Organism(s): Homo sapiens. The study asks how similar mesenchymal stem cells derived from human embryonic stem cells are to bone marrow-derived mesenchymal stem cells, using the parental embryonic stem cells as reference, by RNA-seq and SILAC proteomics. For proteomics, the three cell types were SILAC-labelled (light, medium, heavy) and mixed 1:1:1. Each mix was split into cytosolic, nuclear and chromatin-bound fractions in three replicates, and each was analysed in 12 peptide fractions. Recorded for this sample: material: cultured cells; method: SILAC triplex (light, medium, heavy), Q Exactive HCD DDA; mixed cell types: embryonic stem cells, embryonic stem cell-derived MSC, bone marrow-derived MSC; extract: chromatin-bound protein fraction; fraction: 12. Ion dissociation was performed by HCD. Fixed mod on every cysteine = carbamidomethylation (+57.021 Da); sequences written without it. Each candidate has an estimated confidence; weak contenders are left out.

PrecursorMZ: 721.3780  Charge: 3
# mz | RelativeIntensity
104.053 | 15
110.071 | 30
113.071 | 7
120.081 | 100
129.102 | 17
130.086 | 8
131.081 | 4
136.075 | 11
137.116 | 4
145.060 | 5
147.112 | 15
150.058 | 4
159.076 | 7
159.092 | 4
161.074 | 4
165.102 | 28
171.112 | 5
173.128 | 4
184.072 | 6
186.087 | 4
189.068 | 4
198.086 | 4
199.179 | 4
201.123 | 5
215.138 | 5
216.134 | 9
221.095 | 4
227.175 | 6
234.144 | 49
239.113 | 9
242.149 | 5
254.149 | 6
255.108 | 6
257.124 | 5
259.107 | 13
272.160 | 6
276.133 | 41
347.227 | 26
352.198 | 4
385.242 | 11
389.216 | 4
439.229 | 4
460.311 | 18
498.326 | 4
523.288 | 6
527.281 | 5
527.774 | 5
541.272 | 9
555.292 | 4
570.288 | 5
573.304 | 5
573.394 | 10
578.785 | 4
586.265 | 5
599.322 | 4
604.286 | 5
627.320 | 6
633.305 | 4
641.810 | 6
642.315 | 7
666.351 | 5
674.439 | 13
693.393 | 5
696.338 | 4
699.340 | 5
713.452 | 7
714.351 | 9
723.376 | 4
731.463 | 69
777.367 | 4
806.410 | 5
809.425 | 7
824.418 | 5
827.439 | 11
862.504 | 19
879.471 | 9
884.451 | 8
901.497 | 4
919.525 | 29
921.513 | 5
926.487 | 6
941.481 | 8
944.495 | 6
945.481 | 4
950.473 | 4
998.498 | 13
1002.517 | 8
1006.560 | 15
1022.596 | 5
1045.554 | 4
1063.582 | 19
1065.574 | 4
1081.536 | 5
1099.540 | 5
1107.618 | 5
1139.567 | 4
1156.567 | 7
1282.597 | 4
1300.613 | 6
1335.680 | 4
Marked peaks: y(1) 147.112; y(2) 234.144; y(3) 347.227; y(4) 460.311; y(5) 573.394; y(6) 674.439; y(7) 731.463; y(8) 862.504; y(9) 919.525; y(10) 1006.560; y(11) 1063.582; y(15) 1335.680; b(2) 276.133; b(3) 389.216; b(5) 627.320; b(6) 714.351; b(7) 827.439; b(8) 884.451; b(9) 941.481; b(10) 998.498; b(11) 1099.540; b(12) 1156.567; b(12)^2+ 578.785; b(14) 1300.613; y(1)-H2O 129.102; y(1)-NH3 130.086; y(2)-H2O 216.134; y(7)-H2O 713.452; y(11)-H2O 1045.554; y(11)-H2O^2+ 523.288; b(2)-NH3 259.107; b(6)-H2O 696.338; b(7)-H2O 809.425; b(11)-H2O 1081.536; b(11)-H2O^2+ 541.272; b(14)-H2O 1282.597; b(14)-H2O^2+ 641.810; internal GT-CO 131.081; internal GS 145.060; internal GT 159.076; internal GM-CO 161.074; internal LG 171.112; internal SL-CO 173.128; internal GM 189.068; internal LL-CO 199.179; internal SL 201.123; internal LT 215.138; internal LL 227.175; internal TH 239.113; internal QL 242.149; internal GTL-H2O 254.149; internal GTL 272.160; internal LTH 352.198; internal GTLL 385.242; internal LTHS 439.229; imm(M) 104.053; imm(H) 110.071; imm(F) 120.081; b(14)-H2O^2+ 13C 642.315
Matches:
- FQLTHSLGGGTGSGMGTLLLSK (tentative, 50%)
- FQLTHSLGGGTGSGMGTLLISK (tentative, 50%)
I/L variants: identical fragment masses.
Neutral mass: 2161.112 Da